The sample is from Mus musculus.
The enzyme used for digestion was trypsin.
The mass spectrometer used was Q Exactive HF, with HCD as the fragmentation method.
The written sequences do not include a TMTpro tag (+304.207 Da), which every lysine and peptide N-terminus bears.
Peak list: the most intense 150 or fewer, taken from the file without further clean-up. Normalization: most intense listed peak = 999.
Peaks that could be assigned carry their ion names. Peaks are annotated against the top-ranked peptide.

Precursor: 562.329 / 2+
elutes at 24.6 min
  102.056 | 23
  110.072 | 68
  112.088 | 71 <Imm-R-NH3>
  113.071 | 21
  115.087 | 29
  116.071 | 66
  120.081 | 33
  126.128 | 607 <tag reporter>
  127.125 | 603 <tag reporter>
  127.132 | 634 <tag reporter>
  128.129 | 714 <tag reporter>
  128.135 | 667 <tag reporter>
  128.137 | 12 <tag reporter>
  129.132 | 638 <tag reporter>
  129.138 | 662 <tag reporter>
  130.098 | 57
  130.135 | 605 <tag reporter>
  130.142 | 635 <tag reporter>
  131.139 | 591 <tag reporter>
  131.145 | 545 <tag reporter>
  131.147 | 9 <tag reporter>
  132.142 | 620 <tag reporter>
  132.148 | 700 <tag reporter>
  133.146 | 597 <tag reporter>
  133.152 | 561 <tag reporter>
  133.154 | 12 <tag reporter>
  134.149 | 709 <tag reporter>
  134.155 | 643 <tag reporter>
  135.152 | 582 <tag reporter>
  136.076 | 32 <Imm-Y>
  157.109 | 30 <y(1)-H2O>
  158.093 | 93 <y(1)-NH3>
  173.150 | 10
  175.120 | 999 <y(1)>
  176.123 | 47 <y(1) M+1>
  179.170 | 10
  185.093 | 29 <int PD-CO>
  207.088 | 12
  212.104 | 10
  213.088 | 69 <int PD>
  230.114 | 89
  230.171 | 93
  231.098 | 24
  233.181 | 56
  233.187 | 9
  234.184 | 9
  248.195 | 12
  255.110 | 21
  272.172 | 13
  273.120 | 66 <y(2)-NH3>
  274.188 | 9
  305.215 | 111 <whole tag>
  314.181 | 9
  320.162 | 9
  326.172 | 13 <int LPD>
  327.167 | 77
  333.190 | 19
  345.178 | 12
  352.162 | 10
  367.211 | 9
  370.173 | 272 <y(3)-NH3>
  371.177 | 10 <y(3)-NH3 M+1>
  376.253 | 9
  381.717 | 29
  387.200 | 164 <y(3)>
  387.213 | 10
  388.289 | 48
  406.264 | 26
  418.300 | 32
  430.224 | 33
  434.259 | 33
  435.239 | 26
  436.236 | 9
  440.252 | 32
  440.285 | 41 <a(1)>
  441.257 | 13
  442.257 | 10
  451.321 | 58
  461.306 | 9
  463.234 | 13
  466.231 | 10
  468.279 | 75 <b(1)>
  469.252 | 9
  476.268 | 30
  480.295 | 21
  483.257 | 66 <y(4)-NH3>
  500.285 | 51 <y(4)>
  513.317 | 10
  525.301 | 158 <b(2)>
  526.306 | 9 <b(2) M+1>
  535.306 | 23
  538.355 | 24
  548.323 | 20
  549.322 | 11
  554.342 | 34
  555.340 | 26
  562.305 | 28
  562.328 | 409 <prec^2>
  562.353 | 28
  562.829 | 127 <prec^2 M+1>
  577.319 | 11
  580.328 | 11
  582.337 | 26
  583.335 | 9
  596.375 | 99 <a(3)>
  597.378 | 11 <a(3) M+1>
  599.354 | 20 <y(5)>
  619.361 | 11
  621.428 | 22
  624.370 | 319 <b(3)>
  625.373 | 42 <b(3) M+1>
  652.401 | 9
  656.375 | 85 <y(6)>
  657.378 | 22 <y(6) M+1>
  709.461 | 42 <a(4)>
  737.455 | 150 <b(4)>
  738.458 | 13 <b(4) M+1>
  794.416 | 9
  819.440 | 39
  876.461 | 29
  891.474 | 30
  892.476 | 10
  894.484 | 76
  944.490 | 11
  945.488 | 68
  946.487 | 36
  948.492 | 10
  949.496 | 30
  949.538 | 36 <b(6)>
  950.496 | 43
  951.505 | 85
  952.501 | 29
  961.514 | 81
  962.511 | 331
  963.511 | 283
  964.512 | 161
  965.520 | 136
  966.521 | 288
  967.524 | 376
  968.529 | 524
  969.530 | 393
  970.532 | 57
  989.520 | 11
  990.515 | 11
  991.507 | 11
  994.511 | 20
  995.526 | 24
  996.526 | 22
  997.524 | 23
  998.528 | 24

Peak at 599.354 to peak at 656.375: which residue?
Observed 57.021, residue mass 57.021, matched to glycine (G).

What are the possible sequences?
* YGVLPDR (confident)

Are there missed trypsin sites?
Zero.

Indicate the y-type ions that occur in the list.
y1, y3, y4, y5 and y6.

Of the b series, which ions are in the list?
b1, b2, b3, b4 and b6.

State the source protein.
Immunoglobulin-binding protein 1 (Igbp1, Q61249), residues 278 to 284.